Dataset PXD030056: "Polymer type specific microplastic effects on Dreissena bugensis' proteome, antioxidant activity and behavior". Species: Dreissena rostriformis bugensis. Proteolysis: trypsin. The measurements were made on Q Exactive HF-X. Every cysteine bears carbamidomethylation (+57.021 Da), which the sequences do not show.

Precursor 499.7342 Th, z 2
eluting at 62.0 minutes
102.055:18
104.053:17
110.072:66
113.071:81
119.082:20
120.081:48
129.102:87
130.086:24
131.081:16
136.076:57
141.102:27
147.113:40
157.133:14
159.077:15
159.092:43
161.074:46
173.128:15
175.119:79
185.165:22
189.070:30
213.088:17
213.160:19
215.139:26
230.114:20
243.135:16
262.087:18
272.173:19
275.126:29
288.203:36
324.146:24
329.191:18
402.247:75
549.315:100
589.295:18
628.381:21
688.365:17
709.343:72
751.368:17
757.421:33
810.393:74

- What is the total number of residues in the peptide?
  It has 9 residues.

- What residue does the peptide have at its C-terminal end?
  It is arginine (R).

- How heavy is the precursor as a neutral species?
  With 1.00728 as the proton mass, (m/z − 1.00728) × 2 = 997.454 Da.

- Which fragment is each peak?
  104.053 -> M immonium, 120.081 -> F immonium, 161.074 -> a2+, 175.119 -> y1+, 189.070 -> b2+, 402.247 -> y4+, 549.315 -> y5+, 709.343 -> y6+, 810.393 -> y7+

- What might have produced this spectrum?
  GMTCFGAVR
P(correct): 90%

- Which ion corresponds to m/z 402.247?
  You are looking at y4+ at m/z 402.247, which corresponds to the last 4 residues (GAVR), charge 1+.

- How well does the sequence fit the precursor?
  The mass error is +6.5 ppm, as the calculated m/z is 499.7310.

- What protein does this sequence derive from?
  Uncharacterized protein (DPMN_074710, A0A9D3YKC3, Dreissena polymorpha), residues 201 to 209.

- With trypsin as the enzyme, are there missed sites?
  Missed sites: 0.